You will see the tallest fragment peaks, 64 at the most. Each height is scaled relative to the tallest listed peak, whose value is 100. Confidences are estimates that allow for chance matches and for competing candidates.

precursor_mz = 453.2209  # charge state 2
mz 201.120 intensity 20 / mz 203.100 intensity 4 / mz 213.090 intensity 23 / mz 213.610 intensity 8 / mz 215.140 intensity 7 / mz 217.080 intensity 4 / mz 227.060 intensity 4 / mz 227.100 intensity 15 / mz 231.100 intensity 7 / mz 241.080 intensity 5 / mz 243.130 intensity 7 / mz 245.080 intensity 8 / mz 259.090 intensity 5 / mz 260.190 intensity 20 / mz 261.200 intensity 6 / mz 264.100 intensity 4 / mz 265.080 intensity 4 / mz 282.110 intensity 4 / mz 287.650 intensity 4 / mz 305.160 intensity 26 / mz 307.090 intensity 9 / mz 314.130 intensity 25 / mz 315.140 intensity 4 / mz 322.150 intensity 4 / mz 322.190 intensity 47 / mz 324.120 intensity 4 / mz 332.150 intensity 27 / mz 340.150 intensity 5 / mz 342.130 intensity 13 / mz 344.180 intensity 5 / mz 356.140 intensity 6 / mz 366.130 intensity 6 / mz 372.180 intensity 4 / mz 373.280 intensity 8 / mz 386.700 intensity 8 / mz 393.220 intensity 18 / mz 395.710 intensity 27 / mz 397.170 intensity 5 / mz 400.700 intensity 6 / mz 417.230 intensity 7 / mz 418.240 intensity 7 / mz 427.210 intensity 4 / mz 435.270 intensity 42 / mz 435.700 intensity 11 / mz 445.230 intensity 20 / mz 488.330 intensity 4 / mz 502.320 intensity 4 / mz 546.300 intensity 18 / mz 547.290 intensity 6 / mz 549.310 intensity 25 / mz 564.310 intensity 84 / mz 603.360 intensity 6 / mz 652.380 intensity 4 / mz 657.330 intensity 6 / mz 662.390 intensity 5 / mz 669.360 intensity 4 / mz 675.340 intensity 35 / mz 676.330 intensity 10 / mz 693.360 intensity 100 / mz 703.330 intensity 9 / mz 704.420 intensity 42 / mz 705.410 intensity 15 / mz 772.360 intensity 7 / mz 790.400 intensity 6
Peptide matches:
- DPEELFR 99%
Elemental formula: C40H60N10O14
Theoretical neutral mass: 904.4290 Da
Explained intensity: 54%
Backbone bonds with an ion: 5 of 6
Termini: one end was not made by the enzyme
Residues whose order the peaks leave open: F6-R7
What each peak is:
mz 201.120 intensity 20 "?" / mz 203.100 intensity 4 "?" / mz 213.090 intensity 23 "b2+" / mz 213.610 intensity 8 "?" / mz 215.140 intensity 7 "?" / mz 217.080 intensity 4 "?" / mz 227.060 intensity 4 "?" / mz 227.100 intensity 15 "?" / mz 231.100 intensity 7 "?" / mz 241.080 intensity 5 "?" / mz 243.130 intensity 7 "?" / mz 245.080 intensity 8 "?" / mz 259.090 intensity 5 "?" / mz 260.190 intensity 20 "?" / mz 261.200 intensity 6 "?" / mz 264.100 intensity 4 "?" / mz 265.080 intensity 4 "?" / mz 282.110 intensity 4 "?" / mz 287.650 intensity 4 "?" / mz 305.160 intensity 26 "y2-NH3+" / mz 307.090 intensity 9 "?" / mz 314.130 intensity 25 "a3+" / mz 315.140 intensity 4 "?" / mz 322.150 intensity 4 "?" / mz 322.190 intensity 47 "y2+" / mz 324.120 intensity 4 "b3-H2O+" / mz 332.150 intensity 27 "?" / mz 340.150 intensity 5 "?" / mz 342.130 intensity 13 "b3+" / mz 344.180 intensity 5 "?" / mz 356.140 intensity 6 "?" / mz 366.130 intensity 6 "?" / mz 372.180 intensity 4 "internal-EEL" / mz 373.280 intensity 8 "?" / mz 386.700 intensity 8 "y6-H2O++" / mz 393.220 intensity 18 "?" / mz 395.710 intensity 27 "y6++" / mz 397.170 intensity 5 "?" / mz 400.700 intensity 6 "?" / mz 417.230 intensity 7 "?" / mz 418.240 intensity 7 "y3-NH3+" / mz 427.210 intensity 4 "?" / mz 435.270 intensity 42 "y3+" / mz 435.700 intensity 11 "?" / mz 445.230 intensity 20 "?" / mz 488.330 intensity 4 "?" / mz 502.320 intensity 4 "?" / mz 546.300 intensity 18 "y4-H2O+" / mz 547.290 intensity 6 "y4-NH3+" / mz 549.310 intensity 25 "?" / mz 564.310 intensity 84 "y4+" / mz 603.360 intensity 6 "?" / mz 652.380 intensity 4 "?" / mz 657.330 intensity 6 "?" / mz 662.390 intensity 5 "?" / mz 669.360 intensity 4 "?" / mz 675.340 intensity 35 "y5-H2O+" / mz 676.330 intensity 10 "y5-NH3+" / mz 693.360 intensity 100 "y5+" / mz 703.330 intensity 9 "?" / mz 704.420 intensity 42 "?" / mz 705.410 intensity 15 "?" / mz 772.360 intensity 7 "?" / mz 790.400 intensity 6 "y6+"

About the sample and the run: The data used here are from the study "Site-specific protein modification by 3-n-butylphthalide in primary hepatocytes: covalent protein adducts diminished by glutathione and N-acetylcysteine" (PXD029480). The sample was sourced from Rattus norvegicus. The proteins underwent trypsin digestion. Mass spectrometer used: Q Exactive HF-X.